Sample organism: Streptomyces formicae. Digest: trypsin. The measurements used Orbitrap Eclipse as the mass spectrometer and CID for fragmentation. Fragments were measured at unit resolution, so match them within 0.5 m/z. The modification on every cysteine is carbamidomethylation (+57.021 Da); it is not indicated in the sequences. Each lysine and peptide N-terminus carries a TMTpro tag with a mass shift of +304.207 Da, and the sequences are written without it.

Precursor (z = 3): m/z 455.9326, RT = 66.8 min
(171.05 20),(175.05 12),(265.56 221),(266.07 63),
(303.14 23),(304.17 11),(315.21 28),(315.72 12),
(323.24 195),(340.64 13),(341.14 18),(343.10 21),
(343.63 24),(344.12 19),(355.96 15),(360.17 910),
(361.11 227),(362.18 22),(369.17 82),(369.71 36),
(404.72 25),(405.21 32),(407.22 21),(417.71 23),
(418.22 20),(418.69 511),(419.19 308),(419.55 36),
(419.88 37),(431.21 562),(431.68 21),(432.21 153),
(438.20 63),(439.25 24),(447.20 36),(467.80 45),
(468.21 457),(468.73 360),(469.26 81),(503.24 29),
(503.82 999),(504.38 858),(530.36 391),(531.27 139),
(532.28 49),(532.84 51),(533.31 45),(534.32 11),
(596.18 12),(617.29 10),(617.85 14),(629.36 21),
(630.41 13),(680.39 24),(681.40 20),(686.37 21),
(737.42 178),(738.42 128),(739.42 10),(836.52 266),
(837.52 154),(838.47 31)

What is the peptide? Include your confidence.
VEFGVVAGQR 0.99

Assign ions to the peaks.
{"265.56": "y5^2+", "303.14": "y2", "315.21": "y6^2+", "343.63": "y7^2+", "360.17": "y3", "361.11": "y3 isotope", "369.17": "b4^2+", "418.69": "b5^2+", "431.21": "y4", "468.21": "b6^2+", "503.82": "b7^2+", "530.36": "y5", "531.27": "y5 isotope", "629.36": "y6", "680.39": "b3", "686.37": "y7", "737.42": "b4", "836.52": "b5", "837.52": "b5 isotope"}

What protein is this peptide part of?
Cold-shock protein (J4032_34275, A0ABY3WWM7), residues 46 to 55; it is shared, with other genes numbering 1.